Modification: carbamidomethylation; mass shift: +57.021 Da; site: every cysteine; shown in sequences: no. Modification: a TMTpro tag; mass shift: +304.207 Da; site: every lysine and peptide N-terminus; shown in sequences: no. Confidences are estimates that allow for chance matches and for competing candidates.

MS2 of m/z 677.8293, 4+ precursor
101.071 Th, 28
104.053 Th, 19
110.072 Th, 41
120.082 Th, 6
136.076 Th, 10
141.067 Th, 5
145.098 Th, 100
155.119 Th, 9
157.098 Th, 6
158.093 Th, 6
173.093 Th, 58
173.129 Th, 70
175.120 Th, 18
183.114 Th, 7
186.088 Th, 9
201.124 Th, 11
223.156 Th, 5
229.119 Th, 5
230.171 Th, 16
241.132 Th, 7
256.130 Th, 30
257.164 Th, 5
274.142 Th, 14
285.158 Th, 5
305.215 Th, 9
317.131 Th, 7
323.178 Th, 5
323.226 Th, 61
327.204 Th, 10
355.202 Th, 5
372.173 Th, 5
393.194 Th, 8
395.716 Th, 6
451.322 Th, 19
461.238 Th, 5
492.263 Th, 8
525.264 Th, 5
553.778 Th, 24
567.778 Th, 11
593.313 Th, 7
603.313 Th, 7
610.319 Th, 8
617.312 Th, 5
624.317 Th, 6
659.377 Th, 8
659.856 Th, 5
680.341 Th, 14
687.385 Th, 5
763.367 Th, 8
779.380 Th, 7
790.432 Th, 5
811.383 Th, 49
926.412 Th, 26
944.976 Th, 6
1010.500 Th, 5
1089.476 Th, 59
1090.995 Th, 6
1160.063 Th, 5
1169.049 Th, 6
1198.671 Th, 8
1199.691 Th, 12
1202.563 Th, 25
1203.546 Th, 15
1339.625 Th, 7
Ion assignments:
M immonium: 104.053
H immonium: 110.072
Y immonium: 136.076
y1-NH3: 158.093
y1: 175.120
int GGA: 186.088
int VGGA: 285.158
cleaved tag: 305.215
int GGAM: 317.131
y3: 393.194
y4: 492.263
y5: 593.313
y6: 680.341
y7: 811.383
y8: 926.412
y9: 1089.476
y10: 1202.563
y11: 1339.625
Proposed peptides:
1) TATVGGAMMGSTHIYDMSTVMSR (strong, 90%)
Modified residues: only the fixed ones | Chemical formula: C106[13C]7H187N29[15N]2O37S4 | Theoretical neutral mass: 2707.2763 Da | Precursor mass error: +4.4 ppm | Matched intensity: 33% | Backbone bonds with an ion: 10 of 22 | Source protein: Splicing factor 3B subunit 2 (Sf3b2, Q3UJB0) | Protein positions: 775-797 | Residues whose order the peaks leave open: T1-T12, M21-S22

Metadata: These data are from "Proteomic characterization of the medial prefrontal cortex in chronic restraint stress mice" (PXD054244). organism=Mus musculus. Conditions of this sample: material: medial prefrontal cortex. Digestion enzyme: trypsin. The measurements were made on Orbitrap Fusion Lumos.